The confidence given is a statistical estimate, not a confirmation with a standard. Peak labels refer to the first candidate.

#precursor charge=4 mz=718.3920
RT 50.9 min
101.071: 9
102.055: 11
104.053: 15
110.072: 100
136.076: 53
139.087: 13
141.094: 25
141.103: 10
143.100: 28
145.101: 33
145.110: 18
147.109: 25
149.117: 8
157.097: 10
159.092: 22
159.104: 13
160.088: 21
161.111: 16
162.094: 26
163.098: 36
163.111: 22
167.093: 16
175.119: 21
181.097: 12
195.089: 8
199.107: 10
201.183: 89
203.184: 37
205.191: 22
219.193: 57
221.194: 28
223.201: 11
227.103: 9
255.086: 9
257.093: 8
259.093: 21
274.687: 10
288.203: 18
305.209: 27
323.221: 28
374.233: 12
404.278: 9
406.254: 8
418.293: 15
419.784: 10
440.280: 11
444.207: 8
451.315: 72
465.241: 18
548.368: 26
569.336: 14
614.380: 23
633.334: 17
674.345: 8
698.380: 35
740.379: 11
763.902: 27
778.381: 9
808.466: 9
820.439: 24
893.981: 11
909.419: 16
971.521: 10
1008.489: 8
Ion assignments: immonium H (110.07), y1 (451.32), immonium Y (136.08), b7++ (698.38), intact tag (305.21), b8++ (763.90), b9++ (820.44), y2 (614.38), immonium M (104.05), b5++ (569.34), immonium E (102.06), b10++ (893.98), b2++ (419.78), y5 (971.52), y4 (808.47), b1 (406.25), y14-NH3++ (1008.49)
Peptide: [iTRAQ8plex]-TK[iTRAQ8plex]PSDEEMLFIYGHYK[iTRAQ8plex] - 0.99
Modified residues: an iTRAQ 8-plex tag on the N-terminus, an iTRAQ 8-plex tag on K2 and an iTRAQ 8-plex tag on K16
Theoretical neutral mass: 2869.5452 Da
Error: -2.2 ppm
Matched intensity: 33%
Backbone bonds with an ion: 11 of 15
From protein: Acyl-CoA-binding protein (DBI, P07108)
Residues: 18-33
Precursor neutral mass: 2869.539 Da

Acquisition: Sample species: Homo sapiens. For digestion, trypsin was used. MS used: Q Exactive.